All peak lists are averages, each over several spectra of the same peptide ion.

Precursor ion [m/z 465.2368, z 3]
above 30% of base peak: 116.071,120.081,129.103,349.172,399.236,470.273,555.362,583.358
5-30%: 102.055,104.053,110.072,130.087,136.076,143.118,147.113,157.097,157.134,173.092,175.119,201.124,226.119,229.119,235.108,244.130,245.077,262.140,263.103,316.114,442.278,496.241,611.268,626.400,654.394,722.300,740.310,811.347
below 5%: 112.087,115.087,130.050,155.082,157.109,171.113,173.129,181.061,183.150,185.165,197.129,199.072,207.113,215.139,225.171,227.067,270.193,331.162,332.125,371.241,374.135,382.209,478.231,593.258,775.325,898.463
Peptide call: RIEALAEDFSDK - high
Chemical formula: C60H96N16O22
Explained intensity: 77%
Bonds covered: 10 of 11
Residues whose order the peaks leave open: R1-I2
Annotated peaks:
102.055 imm. E
112.087 imm. R-NH3
120.081 imm. F
129.103 y1-H2O
130.087 y1-NH3
147.113 y1
207.113 internal FS-CO
227.067 internal ED-H2O
235.108 internal FS
244.130 y2-H2O
245.077 internal ED
262.140 y2
263.103 internal DF
270.193 b2
316.114 internal AED
331.162 y3-H2O
349.172 y3
371.241 a3
382.209 b3-NH3
399.236 b3
442.278 a4
470.273 b4
478.231 y4-H2O
496.241 y4
555.362 a5
583.358 b5
593.258 y5-H2O
611.268 y5
626.400 a6
654.394 b6
722.300 y6-H2O
740.310 y6
811.347 y7
898.463 b8

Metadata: Sample source (organism): Escherichia coli. Fragmentation mode: HCD.